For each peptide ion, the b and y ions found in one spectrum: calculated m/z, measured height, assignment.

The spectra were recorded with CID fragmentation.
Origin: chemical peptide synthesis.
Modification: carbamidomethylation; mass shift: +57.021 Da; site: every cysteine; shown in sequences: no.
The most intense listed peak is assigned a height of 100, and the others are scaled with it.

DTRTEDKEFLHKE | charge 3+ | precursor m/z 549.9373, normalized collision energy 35
187.095	3	b3(2+)
207.111	1	y3(2+)
217.082	6	b2
276.155	31	y2
302.140	2	b5(2+)
337.187	6	y5(2+)
373.183	9	b3
401.708	6	y6(2+)
413.214	25	y3
423.701	6	b7(2+)
465.756	94	y7(2+)
474.231	14	b4
488.223	54	b8(2+)
523.269	90	y8(2+)
526.298	42	y4
587.791	3	y9(2+)
603.273	67	b5
618.299	10	b10(2+)
638.314	7	y10(2+)
673.367	100	y5
686.828	59	b11(2+)
716.365	9	y11(2+)
718.300	74	b6
750.876	47	b12(2+)
802.409	28	y6
846.395	21	b7
930.504	1	y7
975.438	2	b8
1045.531	1	y8
1122.506	1	b9
1235.590	1	b10

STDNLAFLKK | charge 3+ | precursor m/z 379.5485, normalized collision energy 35
138.108	1	y2(2+)
147.113	1	y1
189.087	8	b2
194.650	1	y3(2+)
268.184	5	y4(2+)
275.208	1	y2
303.702	2	y5(2+)
304.114	2	b3
360.244	1	y6(2+)
388.292	3	y3
417.266	4	y7(2+)
418.157	3	b4
474.779	100	y8(2+)
525.303	11	y9(2+)
531.241	7	b5
535.360	12	y4
602.278	1	b6
606.397	1	y5
719.481	1	y6
749.346	1	b7
833.524	1	y7
862.430	1	b8
948.551	1	y8

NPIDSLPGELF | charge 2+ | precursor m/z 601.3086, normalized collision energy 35
212.103	2	b2
279.170	32	y2
325.187	2	b3
408.213	2	y3
440.214	6	b4
465.234	2	y4
527.246	14	b5
562.287	100	y5
640.330	58	b6
675.371	10	y6
737.383	3	b7
762.403	4	y7
794.404	2	b8
877.430	1	y8
923.447	82	b9
990.514	1	y9
1036.531	51	b10
1087.567	1	y10

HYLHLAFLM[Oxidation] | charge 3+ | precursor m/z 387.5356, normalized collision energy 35
151.068	1	b2(2+)
166.053	16	y1
276.140	1	b4(2+)
279.137	2	y2
301.130	1	b2
332.682	2	b5(2+)
368.200	3	b6(2+)
374.197	1	y6(2+)
414.214	1	b3
426.206	1	y3
430.739	1	y7(2+)
441.735	30	b7(2+)
497.243	2	y4
498.277	100	b8(2+)
512.270	1	y8(2+)
551.273	1	b4
610.327	1	y5
664.357	1	b5
735.394	1	b6
882.462	2	b7

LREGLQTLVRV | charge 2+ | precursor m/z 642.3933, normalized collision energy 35
270.192	23	b2
274.187	15	y2
285.174	1	b5(2+)
294.197	1	y5(2+)
349.203	1	b6(2+)
358.227	1	y6(2+)
373.256	10	y3
399.235	22	b3
399.727	22	b7(2+)
456.257	8	b4
456.269	8	b8(2+)
486.340	14	y4
505.803	2	b9(2+)
569.341	27	b5
583.854	78	b10(2+)
587.388	31	y5
697.399	30	b6
715.446	39	y6
798.447	29	b7
828.530	13	y7
885.552	69	y8
911.531	57	b8
1010.599	67	b9
1014.594	100	y9
1166.700	1	b10
1170.695	1	y10

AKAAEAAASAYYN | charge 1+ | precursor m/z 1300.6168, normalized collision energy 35
459.187	1	y3
471.256	2	b5
530.225	1	y4
542.293	6	b6
613.330	8	b7
617.257	1	y5
684.367	18	b8
688.294	1	y6
759.331	1	y7
771.400	11	b9
830.368	2	y8
842.437	33	b10
959.411	2	y9
1005.500	69	b11
1030.448	1	y10
1101.485	1	y11
1168.563	100	b12
1229.580	1	y12

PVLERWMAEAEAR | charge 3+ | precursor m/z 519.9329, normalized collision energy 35
175.119	1	y1
188.103	1	y3(2+)
197.128	5	b2
246.156	7	y2
288.143	1	y5(2+)
298.182	1	b5(2+)
310.213	1	b3
323.661	1	y6(2+)
375.199	2	y3
389.182	1	y7(2+)
391.221	2	b6(2+)
439.255	1	b4
446.236	4	y4
456.742	3	b7(2+)
482.221	1	y8(2+)
492.260	6	b8(2+)
556.781	3	b9(2+)
560.272	4	y9(2+)
575.278	4	y5
592.300	3	b10(2+)
595.356	1	b5
624.793	6	y10(2+)
646.315	6	y6
656.821	3	b11(2+)
681.335	100	y11(2+)
692.340	1	b12(2+)
730.869	18	y12(2+)
777.356	1	y7
781.436	1	b6
912.476	1	b7
963.435	1	y8
983.513	1	b8
1112.556	1	b9
1119.536	1	y9
1183.593	1	b10
1312.635	1	b11

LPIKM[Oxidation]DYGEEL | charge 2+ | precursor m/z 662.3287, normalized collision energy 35
211.144	3	b2
261.145	5	y2
300.183	1	b5(2+)
324.228	4	b3
357.696	1	b6(2+)
390.187	1	y3
439.228	1	b7(2+)
447.209	3	y4
452.323	3	b4
467.739	1	b8(2+)
500.718	3	y8(2+)
532.260	14	b9(2+)
557.260	2	y9(2+)
596.781	100	b10(2+)
599.359	1	b5
605.787	64	y10(2+)
610.272	9	y5
714.385	12	b6
725.299	1	y6
872.334	2	y7
877.449	15	b7
934.470	6	b8
1000.429	12	y8
1063.513	29	b9
1113.513	7	y9
1192.555	3	b10
1210.566	2	y10

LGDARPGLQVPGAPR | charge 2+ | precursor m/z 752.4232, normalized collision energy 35
272.172	1	y2
286.140	1	b3
334.180	1	b7(2+)
343.209	1	y3
357.177	1	b4
400.230	1	y4
419.251	1	y8(2+)
454.751	1	b9(2+)
496.288	3	y10(2+)
497.283	5	y5
504.285	1	b10(2+)
513.278	4	b5
574.338	3	y11(2+)
581.322	1	b12(2+)
596.352	2	y6
609.857	100	y12(2+)
610.331	30	b6
665.367	1	b14(2+)
667.352	5	b7
667.370	5	y13(2+)
695.881	3	y14(2+)
724.410	9	y7
780.436	1	b8
837.494	1	y8
894.516	1	y9
908.495	1	b9
991.568	21	y10
1007.563	4	b10
1104.616	1	b11
1147.669	1	y11
1161.637	1	b12
1218.707	1	y12
1232.675	3	b13
1329.727	1	b14
1390.755	1	y14

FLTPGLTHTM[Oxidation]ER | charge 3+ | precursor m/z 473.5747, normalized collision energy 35
175.119	1	y1
226.102	1	y3(2+)
261.160	15	b2
304.162	1	y2
345.155	1	y5(2+)
362.207	10	b3
395.679	1	y6(2+)
451.197	1	y3
452.221	2	y7(2+)
459.260	1	b4
480.732	7	y8(2+)
484.764	1	b9(2+)
516.282	1	b5
529.258	54	y9(2+)
552.245	1	y4
558.281	1	b10(2+)
579.782	100	y10(2+)
622.803	1	b11(2+)
629.366	1	b6
636.324	4	y11(2+)
689.304	1	y5
730.413	1	b7
790.351	1	y6
903.435	1	y7
960.457	1	y8
968.520	1	b9
1057.510	1	y9

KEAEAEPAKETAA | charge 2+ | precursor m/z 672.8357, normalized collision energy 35
258.145	7	b2
262.140	2	y3
329.182	6	b3
344.187	1	y7(2+)
378.182	1	b7(2+)
391.182	3	y4
408.709	1	y8(2+)
444.227	1	y9(2+)
458.225	11	b4
477.748	1	b9(2+)
519.277	10	y5
529.262	16	b5
542.269	16	b10(2+)
544.267	1	y11(2+)
590.314	2	y6
592.793	36	b11(2+)
628.312	87	b12(2+)
658.304	100	b6
687.367	58	y7
755.357	2	b7
816.410	12	y8
826.394	25	b8
887.447	18	y9
954.489	19	b9
1016.490	9	y10
1083.532	10	b10
1087.527	20	y11
1184.579	2	b11
1216.569	17	y12
1255.616	1	b12

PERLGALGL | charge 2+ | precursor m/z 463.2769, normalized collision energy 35
132.102	2	y1
189.123	38	y2
227.103	7	b2
248.648	1	b4(2+)
277.158	2	b5(2+)
302.207	15	y3
312.677	14	b6(2+)
350.229	1	y7(2+)
369.219	76	b7(2+)
373.245	2	y4
397.730	42	b8(2+)
430.266	2	y5
496.288	11	b4
543.350	8	y6
553.309	15	b5
624.346	69	b6
699.451	22	y7
737.430	100	b7
794.452	37	b8
828.494	10	y8

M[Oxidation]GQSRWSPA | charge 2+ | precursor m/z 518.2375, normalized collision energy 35
187.108	53	y2
205.064	1	b2
274.140	10	y3
308.664	1	y5(2+)
333.123	4	b3
381.671	1	b6(2+)
416.209	6	y7(2+)
420.155	1	b4
425.187	6	b7(2+)
444.720	1	y8(2+)
460.219	4	y4
473.714	12	b8(2+)
576.256	7	b5
616.320	2	y5
703.352	10	y6
762.335	16	b6
831.411	6	y7
849.367	100	b7
888.432	1	y8